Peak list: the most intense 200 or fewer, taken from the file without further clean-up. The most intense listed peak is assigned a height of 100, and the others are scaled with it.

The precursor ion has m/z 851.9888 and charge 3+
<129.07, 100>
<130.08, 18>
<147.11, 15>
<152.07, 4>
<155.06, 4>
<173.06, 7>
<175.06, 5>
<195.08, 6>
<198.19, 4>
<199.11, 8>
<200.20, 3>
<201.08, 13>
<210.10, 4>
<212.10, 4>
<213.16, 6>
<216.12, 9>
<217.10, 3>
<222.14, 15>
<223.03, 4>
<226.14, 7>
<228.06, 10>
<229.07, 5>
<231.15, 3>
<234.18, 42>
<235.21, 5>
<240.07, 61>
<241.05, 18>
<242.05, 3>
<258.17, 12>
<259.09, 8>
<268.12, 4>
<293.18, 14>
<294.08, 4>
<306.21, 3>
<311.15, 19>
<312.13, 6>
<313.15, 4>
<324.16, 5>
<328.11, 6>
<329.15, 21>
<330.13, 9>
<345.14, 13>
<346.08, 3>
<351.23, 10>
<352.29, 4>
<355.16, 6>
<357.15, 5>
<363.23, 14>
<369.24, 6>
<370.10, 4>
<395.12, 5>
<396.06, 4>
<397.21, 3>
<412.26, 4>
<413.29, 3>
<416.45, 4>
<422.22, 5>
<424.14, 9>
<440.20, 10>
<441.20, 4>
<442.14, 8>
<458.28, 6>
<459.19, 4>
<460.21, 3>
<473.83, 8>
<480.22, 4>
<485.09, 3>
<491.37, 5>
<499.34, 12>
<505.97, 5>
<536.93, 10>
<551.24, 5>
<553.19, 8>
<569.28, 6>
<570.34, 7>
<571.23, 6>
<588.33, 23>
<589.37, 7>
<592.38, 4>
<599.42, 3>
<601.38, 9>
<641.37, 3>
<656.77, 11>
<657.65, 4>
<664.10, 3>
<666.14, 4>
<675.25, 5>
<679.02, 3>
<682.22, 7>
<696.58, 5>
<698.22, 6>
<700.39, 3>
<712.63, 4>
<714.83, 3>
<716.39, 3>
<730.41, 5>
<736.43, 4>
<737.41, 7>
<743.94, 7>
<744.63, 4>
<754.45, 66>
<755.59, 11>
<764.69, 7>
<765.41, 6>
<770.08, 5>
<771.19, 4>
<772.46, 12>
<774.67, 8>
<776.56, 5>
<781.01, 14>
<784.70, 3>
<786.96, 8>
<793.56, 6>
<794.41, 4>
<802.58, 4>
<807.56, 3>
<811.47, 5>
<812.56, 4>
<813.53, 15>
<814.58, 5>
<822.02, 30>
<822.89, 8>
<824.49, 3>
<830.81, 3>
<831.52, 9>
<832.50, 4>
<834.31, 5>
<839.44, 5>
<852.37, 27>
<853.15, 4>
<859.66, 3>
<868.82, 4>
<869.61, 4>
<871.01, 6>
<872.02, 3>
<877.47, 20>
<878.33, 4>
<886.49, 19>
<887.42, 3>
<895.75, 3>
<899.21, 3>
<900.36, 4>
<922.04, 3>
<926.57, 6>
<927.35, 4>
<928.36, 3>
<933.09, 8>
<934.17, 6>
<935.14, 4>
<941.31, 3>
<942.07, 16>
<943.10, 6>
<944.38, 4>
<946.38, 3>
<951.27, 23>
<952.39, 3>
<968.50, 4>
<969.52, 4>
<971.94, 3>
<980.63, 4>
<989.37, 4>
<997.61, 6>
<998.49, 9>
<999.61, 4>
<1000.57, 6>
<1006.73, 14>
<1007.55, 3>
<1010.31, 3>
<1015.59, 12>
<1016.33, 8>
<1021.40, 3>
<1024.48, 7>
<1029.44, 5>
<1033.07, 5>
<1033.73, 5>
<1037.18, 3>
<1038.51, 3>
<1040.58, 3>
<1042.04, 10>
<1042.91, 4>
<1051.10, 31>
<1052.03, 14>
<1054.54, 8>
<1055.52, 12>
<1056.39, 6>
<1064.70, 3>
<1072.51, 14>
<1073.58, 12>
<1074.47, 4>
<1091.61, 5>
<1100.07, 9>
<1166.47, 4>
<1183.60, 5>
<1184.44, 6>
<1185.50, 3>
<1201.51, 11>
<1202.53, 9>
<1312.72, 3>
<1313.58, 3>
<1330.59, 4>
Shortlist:
1) EKAEEEGGS(ph)EEEGSDRS(ph)PQESK (80%)
2) EKAEEEGGS(ph)EEEGS(ph)DRSPQESK (15%)
The site of the modification is ambiguous.
Protein: Neurofilament medium polypeptide (Nefm, P08553)
Location: 707-728
Neutral mass: 2552.945 Da
Assigned peaks, taking the likeliest candidate: 129.07 [y1-H2O]; 147.11 [y1]; 216.12 [y2-H2O]; 234.18 [y2]; 240.07 [b2-H2O]; 258.17 [b2]; 311.15 [b3-H2O]; 329.15 [b3 or y6-H3PO4++]; 345.14 [y3-H2O]; 363.23 [y3]; 440.20 [b4-H2O]; 458.28 [b4]; 491.37 [y4]; 499.34 [b9++]; 536.93 [y10-H3PO4++]; 588.33 [y5]; 589.37 [y5 13C]; 601.38 [y11-H3PO4++]; 813.53 [y7-H3PO4 or b15-H2O++]; 822.02 [b15++]; 1015.59 [y9-H3PO4]; 1072.51 [y10-H3PO4]; 1073.58 [y10-H3PO4 13C]; 1100.07 [y20-H3PO4++]; 1330.59 [y12-H3PO4]

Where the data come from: The sample is from Mus musculus. What were the spectra measured on? Orbitrap Fusion Lumos. MS2 resolution: low (0.5 m/z tolerance).